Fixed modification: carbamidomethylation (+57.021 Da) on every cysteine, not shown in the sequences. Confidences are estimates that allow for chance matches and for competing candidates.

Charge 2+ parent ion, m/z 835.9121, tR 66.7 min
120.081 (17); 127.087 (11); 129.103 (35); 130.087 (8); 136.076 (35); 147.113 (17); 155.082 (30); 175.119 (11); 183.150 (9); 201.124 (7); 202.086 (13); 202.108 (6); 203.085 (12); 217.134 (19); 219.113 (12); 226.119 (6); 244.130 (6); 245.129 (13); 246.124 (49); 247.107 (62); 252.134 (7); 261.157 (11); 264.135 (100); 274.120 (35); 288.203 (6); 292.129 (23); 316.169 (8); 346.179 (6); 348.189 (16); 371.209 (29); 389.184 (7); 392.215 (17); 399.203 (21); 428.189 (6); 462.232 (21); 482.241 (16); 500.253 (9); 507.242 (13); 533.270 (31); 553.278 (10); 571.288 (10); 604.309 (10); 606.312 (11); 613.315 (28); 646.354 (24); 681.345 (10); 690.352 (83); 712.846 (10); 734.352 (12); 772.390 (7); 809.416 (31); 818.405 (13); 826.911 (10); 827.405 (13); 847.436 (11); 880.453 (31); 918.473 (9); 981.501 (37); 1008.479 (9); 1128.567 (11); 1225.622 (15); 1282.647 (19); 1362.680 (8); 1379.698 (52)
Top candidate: QYPGPFTAYLANSNK
Probability: 99%
Chemical formula: C77H111N19O23
Theoretical neutral mass: 1669.8100 Da
Bond coverage: 13 of 14
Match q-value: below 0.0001
Taxon: Ectocarpus siliculosus
Stretches of unproven order: Q1-Y2
Labelled peaks: 120.081 (immonium F), 127.087 (int PG-CO), 129.103 (y1-H2O), 130.087 (y1-NH3), 136.076 (immonium Y), 147.113 (y1), 155.082 (int PG), 217.134 (int PF-CO), 244.130 (y2-NH3), 245.129 (int PF), 252.134 (int PGP), 261.157 (y2), 264.135 (a2), 274.120 (b2-H2O), 292.129 (b2), 346.179 (int PFT), 348.189 (y3), 389.184 (b3), 399.203 (int PGPF), 462.232 (y4), 500.253 (int PGPFT), 533.270 (y5), 571.288 (int PGPFTA), 604.309 (y11-H2O^2+), 613.315 (y11^2+), 646.354 (y6), 681.345 (y13-H2O^2+), 690.352 (y13^2+), 809.416 (y7), 826.911 (precursor-H2O^2+), 827.405 (precursor-NH3^2+), 880.453 (y8), 981.501 (y9), 1128.567 (y10), 1225.622 (y11), 1282.647 (y12), 1362.680 (y13-NH3), 1379.698 (y13)

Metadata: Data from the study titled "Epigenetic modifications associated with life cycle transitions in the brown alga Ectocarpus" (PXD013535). Sample from Ectocarpus siliculosus. The sample: strain: Ec32; material: histones from isolated nuclei; extract: acid-extracted histones, SDS-PAGE gel band, protease digest. Proteins were digested with trypsin. Setup: Q Exactive HF-X, HCD.